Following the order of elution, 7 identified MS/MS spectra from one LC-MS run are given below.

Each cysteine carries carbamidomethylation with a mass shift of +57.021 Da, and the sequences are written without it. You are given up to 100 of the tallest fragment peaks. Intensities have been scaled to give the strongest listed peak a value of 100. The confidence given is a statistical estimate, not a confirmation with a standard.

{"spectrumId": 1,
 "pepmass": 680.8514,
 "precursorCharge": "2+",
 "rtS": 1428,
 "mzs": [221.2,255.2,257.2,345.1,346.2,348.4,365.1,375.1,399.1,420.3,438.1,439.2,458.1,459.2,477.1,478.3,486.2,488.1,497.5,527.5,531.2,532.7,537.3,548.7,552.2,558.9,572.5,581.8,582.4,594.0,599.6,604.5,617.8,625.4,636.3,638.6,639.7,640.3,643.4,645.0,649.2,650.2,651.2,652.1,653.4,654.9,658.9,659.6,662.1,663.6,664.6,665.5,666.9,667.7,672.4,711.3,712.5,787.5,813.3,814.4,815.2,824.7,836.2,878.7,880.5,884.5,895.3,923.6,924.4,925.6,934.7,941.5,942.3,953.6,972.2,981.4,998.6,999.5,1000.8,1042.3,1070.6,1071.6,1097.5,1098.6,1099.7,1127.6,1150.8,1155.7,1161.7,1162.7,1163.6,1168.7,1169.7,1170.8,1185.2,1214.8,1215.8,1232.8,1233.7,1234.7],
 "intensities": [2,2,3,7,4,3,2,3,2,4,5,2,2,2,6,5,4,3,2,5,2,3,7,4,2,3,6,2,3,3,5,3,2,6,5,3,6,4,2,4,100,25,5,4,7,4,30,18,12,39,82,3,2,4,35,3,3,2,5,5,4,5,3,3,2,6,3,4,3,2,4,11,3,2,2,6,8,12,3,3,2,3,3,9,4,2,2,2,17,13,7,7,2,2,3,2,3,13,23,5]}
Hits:
* KAYGGAYIVM[+15.9949]GSK (99%)
Ions assigned:
345.1	b_3-H2O
438.1	y_4
477.1	b_5
537.3	y_5
711.3	b_7
884.5	y_8
941.5	y_9
942.3	y_9 M+1
998.6	y_10
1070.6	b_10
1127.6	b_11
1161.7	y_11
1162.7	y_11 M+1
1232.8	y_12

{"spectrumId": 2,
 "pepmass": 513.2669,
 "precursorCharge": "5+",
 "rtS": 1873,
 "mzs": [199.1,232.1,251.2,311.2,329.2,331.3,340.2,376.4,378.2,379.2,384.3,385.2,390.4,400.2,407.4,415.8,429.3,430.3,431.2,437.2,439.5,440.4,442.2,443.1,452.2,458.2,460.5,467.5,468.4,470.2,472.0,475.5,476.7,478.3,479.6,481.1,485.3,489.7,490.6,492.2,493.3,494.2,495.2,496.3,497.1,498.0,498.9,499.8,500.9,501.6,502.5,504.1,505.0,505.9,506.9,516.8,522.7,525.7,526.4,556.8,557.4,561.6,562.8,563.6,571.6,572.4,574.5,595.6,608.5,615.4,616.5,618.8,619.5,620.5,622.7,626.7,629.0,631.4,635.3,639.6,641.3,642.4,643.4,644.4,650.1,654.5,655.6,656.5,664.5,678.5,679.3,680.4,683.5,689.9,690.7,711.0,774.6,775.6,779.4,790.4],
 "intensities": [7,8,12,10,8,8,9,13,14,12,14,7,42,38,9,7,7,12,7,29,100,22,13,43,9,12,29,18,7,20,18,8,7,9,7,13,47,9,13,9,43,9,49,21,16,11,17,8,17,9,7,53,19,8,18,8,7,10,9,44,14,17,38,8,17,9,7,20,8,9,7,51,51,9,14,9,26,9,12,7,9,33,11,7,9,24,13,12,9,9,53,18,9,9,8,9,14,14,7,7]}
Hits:
* TRAELAHVTAADALKHPTWNM[+15.9949]GR (99%)
Ions assigned:
232.1	y_2
311.2	b_3-H2O
329.2	b_3
390.4	b_7(2+)
443.1	y_11(3+)
458.2	b_4
493.3	y_4
494.2	y_4 M+1
561.6	b_11(2+)
562.8	b_16(3+) or y_15(3+)
618.8	b_12(2+)
642.4	b_6
643.4	b_6 M+1
654.5	b_13(2+)
679.3	y_5
680.4	y_5 M+1
711.0	b_14(2+)
779.4	b_7

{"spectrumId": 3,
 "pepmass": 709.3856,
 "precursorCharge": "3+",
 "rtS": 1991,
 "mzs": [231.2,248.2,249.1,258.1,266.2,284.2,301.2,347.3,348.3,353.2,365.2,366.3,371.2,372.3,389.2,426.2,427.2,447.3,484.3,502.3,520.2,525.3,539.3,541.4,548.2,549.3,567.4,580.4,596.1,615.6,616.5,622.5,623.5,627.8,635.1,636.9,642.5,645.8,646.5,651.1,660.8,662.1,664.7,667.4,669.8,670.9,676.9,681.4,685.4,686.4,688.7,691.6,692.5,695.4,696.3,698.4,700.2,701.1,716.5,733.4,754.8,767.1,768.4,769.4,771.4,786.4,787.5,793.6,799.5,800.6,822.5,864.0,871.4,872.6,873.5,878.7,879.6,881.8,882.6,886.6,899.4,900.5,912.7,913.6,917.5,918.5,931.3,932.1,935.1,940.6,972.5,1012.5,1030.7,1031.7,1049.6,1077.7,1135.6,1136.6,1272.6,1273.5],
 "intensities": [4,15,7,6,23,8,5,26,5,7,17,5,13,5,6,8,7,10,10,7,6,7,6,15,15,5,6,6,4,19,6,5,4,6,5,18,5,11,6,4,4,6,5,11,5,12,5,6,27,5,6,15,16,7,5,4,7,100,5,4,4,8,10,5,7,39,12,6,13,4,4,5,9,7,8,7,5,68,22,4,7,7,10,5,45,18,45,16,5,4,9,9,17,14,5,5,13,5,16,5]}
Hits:
* HKVPGTINTEHLEEGLPVR (99%)
Ions assigned:
248.2	b_2-H2O
266.2	b_2
347.3	b_3-H2O
353.2	y_3-H2O
365.2	b_3
366.3	b_3 M+1
371.2	y_3
372.3	y_3 M+1
484.3	y_4
502.3	b_5-NH3
525.3	y_9(2+)
539.3	b_10(2+)
541.4	y_5
733.4	b_7
793.6	b_14(2+)
799.5	y_7
800.6	y_7 M+1
881.8	y_16(2+)
912.7	y_8
913.6	y_8 M+1
931.3	y_17(2+)
1049.6	y_9
1077.7	b_10

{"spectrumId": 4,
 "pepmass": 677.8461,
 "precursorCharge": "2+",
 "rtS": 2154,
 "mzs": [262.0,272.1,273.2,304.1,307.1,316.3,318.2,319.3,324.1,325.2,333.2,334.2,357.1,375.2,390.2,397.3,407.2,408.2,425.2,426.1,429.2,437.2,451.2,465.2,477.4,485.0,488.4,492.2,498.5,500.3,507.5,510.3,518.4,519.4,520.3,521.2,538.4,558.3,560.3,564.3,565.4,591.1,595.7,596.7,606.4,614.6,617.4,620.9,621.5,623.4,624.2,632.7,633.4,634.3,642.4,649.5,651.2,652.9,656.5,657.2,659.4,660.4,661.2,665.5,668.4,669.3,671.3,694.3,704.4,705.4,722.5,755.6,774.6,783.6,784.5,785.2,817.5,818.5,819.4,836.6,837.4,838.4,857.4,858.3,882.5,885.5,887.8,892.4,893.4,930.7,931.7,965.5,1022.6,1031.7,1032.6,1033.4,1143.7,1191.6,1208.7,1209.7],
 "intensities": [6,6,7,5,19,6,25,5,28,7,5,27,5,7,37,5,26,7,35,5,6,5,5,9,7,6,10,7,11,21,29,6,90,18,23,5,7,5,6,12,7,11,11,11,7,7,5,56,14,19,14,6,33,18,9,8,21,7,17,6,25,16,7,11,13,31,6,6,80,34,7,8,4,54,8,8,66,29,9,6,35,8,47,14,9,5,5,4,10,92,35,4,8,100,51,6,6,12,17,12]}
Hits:
* YCTLLADKGWK (99%)
Ions assigned:
316.3	y_2-NH3
324.1	b_2
333.2	y_2
390.2	y_3
397.3	a_3
407.2	b_3-H2O
425.2	b_3
426.1	b_3 M+1
500.3	y_4-H2O
510.3	a_4
518.4	y_4
519.4	y_4 M+1
520.3	b_4-H2O
521.2	b_4-H2O M+1
538.4	b_4
623.4	a_5
633.4	y_5
634.3	y_5 M+1
669.3	p-H2O(2+)
704.4	y_6
705.4	y_6 M+1
722.5	b_6
817.5	y_7
818.5	y_7 M+1
837.4	b_7
838.4	b_7 M+1
930.7	y_8
931.7	y_8 M+1
965.5	b_8
1022.6	b_9
1031.7	y_9
1032.6	y_9 M+1
1191.6	y_10
1208.7	b_10
1209.7	b_10 M+1

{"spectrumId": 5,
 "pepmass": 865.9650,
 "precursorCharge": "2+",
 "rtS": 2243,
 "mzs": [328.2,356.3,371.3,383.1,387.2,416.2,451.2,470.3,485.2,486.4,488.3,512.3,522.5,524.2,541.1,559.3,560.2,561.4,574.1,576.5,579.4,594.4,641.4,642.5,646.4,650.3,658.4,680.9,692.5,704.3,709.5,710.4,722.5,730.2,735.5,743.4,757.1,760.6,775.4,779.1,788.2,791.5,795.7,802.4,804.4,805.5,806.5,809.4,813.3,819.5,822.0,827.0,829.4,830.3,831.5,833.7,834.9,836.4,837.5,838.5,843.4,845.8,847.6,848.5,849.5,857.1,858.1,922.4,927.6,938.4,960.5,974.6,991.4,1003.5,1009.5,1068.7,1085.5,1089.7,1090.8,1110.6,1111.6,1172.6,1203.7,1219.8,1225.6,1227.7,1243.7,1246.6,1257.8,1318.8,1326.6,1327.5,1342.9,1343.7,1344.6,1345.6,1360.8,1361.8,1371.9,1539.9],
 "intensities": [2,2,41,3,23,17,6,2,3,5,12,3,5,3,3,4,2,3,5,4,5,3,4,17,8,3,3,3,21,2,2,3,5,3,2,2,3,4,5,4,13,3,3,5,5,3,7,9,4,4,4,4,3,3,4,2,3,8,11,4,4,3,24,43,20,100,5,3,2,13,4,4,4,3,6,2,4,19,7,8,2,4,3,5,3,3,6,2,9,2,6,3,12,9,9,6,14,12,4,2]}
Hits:
* LRLEYEGLDRDPVR (99%)
Ions assigned:
371.3	y_3
486.4	y_4
512.3	b_4
642.5	y_5
658.4	b_5-NH3
804.4	b_6
805.5	b_6 M+1
809.4	y_13(2+)
857.1	p-H2O(2+)
927.6	y_8
974.6	b_8
1089.7	b_9
1090.8	b_9 M+1
1219.8	y_10
1227.7	b_10-H2O
1342.9	b_11-H2O
1360.8	b_11
1361.8	b_11 M+1
1539.9	b_13-NH3

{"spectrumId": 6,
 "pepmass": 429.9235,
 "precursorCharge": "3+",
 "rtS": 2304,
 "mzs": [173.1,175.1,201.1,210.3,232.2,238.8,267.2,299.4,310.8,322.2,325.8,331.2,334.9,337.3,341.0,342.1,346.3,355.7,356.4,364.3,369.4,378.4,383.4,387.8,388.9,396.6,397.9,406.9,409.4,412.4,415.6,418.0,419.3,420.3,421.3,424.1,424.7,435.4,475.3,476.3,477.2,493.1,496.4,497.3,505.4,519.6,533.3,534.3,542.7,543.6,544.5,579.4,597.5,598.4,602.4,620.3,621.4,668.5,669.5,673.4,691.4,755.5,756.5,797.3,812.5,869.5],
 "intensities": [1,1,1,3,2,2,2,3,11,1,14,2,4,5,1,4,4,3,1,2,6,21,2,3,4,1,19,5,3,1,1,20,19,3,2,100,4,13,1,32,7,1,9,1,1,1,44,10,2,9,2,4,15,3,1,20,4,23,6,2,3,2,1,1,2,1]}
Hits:
* RLILTASGGPFR (99%)
Ions assigned:
210.3	y_3(2+)
267.2	y_5(2+)
299.4	b_5(2+)
310.8	y_6(2+)
325.8	b_6-H2O(2+)
334.9	b_6(2+)
346.3	y_7(2+)
369.4	b_7-H2O(2+)
378.4	b_7(2+)
383.4	b_3
387.8	y_8-H2O(2+)
397.9	b_8-H2O(2+)
406.9	b_8(2+)
419.3	y_3
420.3	y_3 M+1
424.1	p-H2O(3+)
435.4	b_9(2+)
476.3	y_4
477.2	y_4 M+1
496.4	b_4
497.3	b_4 M+1
533.3	y_5
534.3	y_5 M+1
579.4	b_5-H2O
597.5	b_5
598.4	b_5 M+1
620.3	y_6
621.4	y_6 M+1
668.5	b_6
669.5	b_6 M+1
673.4	y_7-H2O
691.4	y_7
755.5	b_7
756.5	b_7 M+1
812.5	b_8

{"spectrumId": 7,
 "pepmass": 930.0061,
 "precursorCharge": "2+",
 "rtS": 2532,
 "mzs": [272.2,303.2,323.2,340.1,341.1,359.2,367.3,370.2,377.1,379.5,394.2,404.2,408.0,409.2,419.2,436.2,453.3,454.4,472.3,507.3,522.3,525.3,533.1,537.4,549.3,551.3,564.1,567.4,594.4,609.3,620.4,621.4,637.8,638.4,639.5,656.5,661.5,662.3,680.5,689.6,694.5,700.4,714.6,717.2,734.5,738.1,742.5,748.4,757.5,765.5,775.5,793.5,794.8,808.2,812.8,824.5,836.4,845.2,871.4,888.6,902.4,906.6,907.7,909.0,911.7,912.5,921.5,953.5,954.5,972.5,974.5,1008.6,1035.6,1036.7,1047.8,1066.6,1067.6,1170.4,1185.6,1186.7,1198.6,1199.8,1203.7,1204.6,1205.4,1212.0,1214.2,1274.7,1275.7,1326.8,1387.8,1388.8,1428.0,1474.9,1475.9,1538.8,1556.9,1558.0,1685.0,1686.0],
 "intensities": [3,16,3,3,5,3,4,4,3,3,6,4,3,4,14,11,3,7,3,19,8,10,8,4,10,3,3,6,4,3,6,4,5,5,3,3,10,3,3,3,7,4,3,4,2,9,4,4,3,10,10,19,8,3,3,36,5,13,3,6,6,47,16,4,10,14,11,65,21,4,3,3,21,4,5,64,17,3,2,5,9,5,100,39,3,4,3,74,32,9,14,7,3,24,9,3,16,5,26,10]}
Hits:
* GITISIAHIEYQTEKR (99%)
Ions assigned:
272.2	b_3
303.2	y_2
367.3	b_4-H2O
454.4	b_5-H2O
472.3	b_5
567.4	b_6-H2O
638.4	b_7-H2O
656.5	b_7
661.5	y_5
694.5	y_11(2+)
738.1	y_12(2+)
765.5	a_8
775.5	b_8-H2O
793.5	b_8
794.8	y_13(2+)
824.5	y_6
845.2	y_14(2+)
888.6	b_9-H2O
906.6	b_9
907.7	b_9 M+1
953.5	y_7
954.5	y_7 M+1
1035.6	b_10
1036.7	b_10 M+1
1066.6	y_8
1067.6	y_8 M+1
1185.6	y_9-H2O
1186.7	y_9-NH3
1198.6	b_11
1199.8	b_11 M+1
1203.7	y_9
1204.6	y_9 M+1
1274.7	y_10
1275.7	y_10 M+1
1326.8	b_12
1387.8	y_11
1388.8	y_11 M+1
1474.9	y_12
1475.9	y_12 M+1
1538.8	b_14-H2O
1556.9	b_14
1558.0	b_14 M+1
1685.0	b_15
1686.0	b_15 M+1

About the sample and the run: Sample from Cutibacterium granulosum DSM 20700. The proteins were cleaved with trypsin. Peptides were fragmented with CID and the spectra were recorded on Orbitrap Fusion Lumos. Fragment m/z values are accurate only to about 0.5.